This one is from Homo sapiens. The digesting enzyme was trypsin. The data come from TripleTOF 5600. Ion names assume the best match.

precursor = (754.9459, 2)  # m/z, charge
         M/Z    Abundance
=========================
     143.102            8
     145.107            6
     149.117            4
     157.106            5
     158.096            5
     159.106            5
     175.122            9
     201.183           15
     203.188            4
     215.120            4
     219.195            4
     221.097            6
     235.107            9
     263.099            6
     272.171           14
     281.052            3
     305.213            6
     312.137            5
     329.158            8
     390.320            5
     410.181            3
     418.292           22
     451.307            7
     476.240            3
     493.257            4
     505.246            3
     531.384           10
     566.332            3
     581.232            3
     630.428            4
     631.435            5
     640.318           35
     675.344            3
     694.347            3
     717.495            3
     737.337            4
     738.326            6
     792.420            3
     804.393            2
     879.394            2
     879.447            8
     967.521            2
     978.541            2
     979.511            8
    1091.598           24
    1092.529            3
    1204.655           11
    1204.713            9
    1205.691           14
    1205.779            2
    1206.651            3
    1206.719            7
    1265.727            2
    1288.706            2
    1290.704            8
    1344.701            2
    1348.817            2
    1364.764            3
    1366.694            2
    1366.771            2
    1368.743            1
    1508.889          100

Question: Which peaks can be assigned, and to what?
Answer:
ion	m/z
y1	175.122
y7	792.420
y8	879.447
y10	1091.598
b1	418.292
b2	531.384
b4	717.495
y1-NH3	158.096
precursor	1508.889
cleaved tag	305.213

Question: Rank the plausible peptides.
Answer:
- [+304.2054]-LLVSGFWGVAR (confidence 98%)

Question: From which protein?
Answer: 7-dehydrocholesterol reductase (DHCR7, Q9UBM7), residues 394 to 404.

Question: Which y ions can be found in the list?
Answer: y1, y7, y8 and y10.

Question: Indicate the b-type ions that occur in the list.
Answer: b1, b2 and b4.

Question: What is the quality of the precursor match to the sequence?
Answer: We calculate m/z 754.9482, so the error is -3.0 ppm.